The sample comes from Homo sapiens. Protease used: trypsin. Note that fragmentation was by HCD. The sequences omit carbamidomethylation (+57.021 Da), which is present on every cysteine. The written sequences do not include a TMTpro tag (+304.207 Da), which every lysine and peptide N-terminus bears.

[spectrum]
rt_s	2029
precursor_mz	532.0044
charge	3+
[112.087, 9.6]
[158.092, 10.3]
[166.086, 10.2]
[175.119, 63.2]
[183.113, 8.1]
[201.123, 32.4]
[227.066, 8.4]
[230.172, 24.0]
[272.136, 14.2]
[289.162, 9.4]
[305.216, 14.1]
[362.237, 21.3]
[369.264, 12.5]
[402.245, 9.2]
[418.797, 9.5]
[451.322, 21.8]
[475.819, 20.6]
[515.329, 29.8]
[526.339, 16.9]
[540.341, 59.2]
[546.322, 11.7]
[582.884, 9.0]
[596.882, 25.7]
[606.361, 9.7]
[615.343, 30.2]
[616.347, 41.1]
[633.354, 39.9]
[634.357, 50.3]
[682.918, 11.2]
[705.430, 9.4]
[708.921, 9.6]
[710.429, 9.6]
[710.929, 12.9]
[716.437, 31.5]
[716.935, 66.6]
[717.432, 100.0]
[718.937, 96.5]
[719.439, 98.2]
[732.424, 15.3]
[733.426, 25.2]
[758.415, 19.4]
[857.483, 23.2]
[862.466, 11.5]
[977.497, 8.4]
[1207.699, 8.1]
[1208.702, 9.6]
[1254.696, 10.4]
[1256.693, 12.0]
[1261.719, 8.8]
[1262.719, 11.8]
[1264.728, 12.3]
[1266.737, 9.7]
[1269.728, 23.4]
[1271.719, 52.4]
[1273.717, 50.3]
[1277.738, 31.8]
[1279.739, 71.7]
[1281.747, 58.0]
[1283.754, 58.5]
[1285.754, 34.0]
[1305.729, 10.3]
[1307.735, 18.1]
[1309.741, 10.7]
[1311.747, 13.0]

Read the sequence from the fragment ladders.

Neutral mass 1592.991 Da (precursor m/z 532.0044, 3+).

y-ion ladder, read starting at the C-terminus, from H2O plus a proton (19.018):
y1 175.119: +156.101 = R
y2 289.162: +114.043 = N
y3 402.245: +113.083 = L/I
y4 515.329: +113.084 = L/I
y6 758.415: +243.086 = a gap consistent with D + Q, or E + N, or G + W
y7 857.483: +99.068 = V
Mass difference, last y ion to MH+: 736.52 = K(+304.21) with the terminal +304.21

Combined: KV<gap 243.086>LLNR. These steps give only the mass of each gap. Mass does not tell L from I, so L stands for either.

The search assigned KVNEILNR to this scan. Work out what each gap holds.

NE accounts for the 243.086 gap (calc. 243.086).
Peptide mass: 1592.986 Da (calculated).

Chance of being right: 99%
Assigned peaks: 175.119 -> y1, 540.341 -> b4(2+), 515.329 -> y4, 596.882 -> b5(2+), 857.483 -> y7, 475.819 -> b3(2+), 758.415 -> y6, 272.136 -> y2-NH3, 305.216 -> cleaved tag, 369.264 -> b1(2+), 158.092 -> y1-NH3, 112.087 -> imm R-NH3, 418.797 -> b2(2+), 289.162 -> y2, 402.245 -> y3